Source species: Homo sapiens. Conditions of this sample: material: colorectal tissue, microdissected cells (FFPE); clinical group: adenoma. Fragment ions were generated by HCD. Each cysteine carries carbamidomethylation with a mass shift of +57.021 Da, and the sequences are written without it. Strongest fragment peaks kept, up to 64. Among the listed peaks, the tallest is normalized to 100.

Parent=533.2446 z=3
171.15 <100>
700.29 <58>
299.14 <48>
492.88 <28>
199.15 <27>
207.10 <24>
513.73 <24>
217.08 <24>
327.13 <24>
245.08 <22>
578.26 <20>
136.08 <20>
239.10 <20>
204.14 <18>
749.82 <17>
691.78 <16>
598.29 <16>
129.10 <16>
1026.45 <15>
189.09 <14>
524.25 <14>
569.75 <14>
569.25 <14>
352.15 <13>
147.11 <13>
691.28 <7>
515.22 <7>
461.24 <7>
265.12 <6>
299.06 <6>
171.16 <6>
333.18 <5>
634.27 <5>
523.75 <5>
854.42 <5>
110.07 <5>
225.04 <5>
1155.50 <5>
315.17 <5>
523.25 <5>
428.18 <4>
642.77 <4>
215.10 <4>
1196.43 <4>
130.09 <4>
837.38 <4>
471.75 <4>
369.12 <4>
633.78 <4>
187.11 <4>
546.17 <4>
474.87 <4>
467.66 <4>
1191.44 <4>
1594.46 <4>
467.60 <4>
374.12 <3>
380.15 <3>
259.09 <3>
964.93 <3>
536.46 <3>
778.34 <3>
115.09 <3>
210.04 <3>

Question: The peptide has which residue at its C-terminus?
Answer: Lysine (K).

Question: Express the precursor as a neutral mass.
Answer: 1596.712 Da, where the mass equals 3 times (m/z − 1.00728).

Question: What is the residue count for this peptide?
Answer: Its length is 14 residues.

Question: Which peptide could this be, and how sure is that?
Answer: VVDEEGDQQHQEGK
Confidence: 99%
Not ruled out: none close

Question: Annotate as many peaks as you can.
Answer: 171.15 (a_2) | 700.29 (y_12++) | 199.15 (b_2) | 513.73 (y_9++) | 217.08 (int. DE-CO) | 245.08 (int. DE) | 578.26 (y_10++) | 204.14 (y_2) | 749.82 (y_13++) | 691.78 (y_12-NH3++) | 598.29 (y_5) | 129.10 (y_1-H2O) | 1026.45 (y_9) | 569.75 (y_10-NH3++) | 569.25 (b_10++) | 147.11 (y_1) | 691.28 (y_12-H2O++) | 461.24 (y_4) | 333.18 (y_3) | 634.27 (y_11-NH3++) | 854.42 (y_7) | 110.07 (imm(H)) | 1155.50 (y_10) | 315.17 (y_3-H2O) | 642.77 (y_11++) | 215.10 (int. VD) | 130.09 (y_1-NH3) | 837.38 (y_7-NH3) | 633.78 (y_11-H2O++) | 187.11 (y_2-NH3) | 259.09 (int. EE)

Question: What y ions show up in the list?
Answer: y1, y2, y3, y4, y5, y7, y9, y10, y11, y12 and y13.

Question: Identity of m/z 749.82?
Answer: Identity of m/z 749.82: y_13++ - the last 13 residues (VDEEGDQQHQEGK), charge 2+.

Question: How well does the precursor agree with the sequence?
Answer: Calculation gives m/z 533.2411, hence an error of +6.5 ppm.

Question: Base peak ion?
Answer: At m/z 171.15: a_2, corresponding to the first 2 residues (VV), charge 1+, minus CO.